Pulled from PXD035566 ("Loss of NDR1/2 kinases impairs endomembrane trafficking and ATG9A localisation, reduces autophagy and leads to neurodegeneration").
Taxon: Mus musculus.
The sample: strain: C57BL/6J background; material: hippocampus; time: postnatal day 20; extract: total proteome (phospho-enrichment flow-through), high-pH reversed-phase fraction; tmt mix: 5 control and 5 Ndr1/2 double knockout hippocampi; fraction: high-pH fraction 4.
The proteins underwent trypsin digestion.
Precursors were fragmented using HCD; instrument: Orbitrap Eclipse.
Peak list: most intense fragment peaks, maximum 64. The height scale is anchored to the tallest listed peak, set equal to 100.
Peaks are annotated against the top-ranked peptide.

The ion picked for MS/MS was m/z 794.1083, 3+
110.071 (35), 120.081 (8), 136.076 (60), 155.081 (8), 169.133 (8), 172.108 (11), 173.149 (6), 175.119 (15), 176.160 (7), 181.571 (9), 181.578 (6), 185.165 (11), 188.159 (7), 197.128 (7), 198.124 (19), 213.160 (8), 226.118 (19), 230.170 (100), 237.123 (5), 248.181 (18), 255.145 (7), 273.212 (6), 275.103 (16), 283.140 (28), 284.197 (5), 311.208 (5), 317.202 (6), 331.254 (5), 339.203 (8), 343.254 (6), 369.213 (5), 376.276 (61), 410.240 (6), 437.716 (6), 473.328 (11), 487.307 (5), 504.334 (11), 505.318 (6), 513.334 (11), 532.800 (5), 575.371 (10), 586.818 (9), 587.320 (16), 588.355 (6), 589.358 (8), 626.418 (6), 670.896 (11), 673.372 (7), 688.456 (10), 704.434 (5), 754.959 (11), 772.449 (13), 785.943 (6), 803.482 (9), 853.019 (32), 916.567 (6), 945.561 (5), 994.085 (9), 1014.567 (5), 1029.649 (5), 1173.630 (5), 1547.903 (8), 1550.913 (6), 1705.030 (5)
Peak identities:
376.28,y1
513.33,y2
626.42,y3
704.43,y10++
754.96,y11++
1705.03,y13
853.02,y13++
945.56,y15++
994.09,y16++
275.10,b2-H2O
283.14,internal PGQ
369.21,internal PVTA
110.07,immonium H
136.08,immonium Y
230.17,whole tag
Sequences that fit:
  [+42.0106]-SYTPGQPVTAVVQRVEIHK[+229.1629] - highly likely
Mods: acetylation on the N-terminus and a TMT 6/10/11-plex tag on K19
Formula: C104[13C]4H175N28[15N]O31
Calculated mass: 2379.3113 Da
Backbone bonds with an ion: 8 of 18
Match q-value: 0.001
Organism: Mus musculus
Neutral mass: 2379.303 Da
Order taken from the database: S1-T3, G5-Q6, P7-V8, A10-E16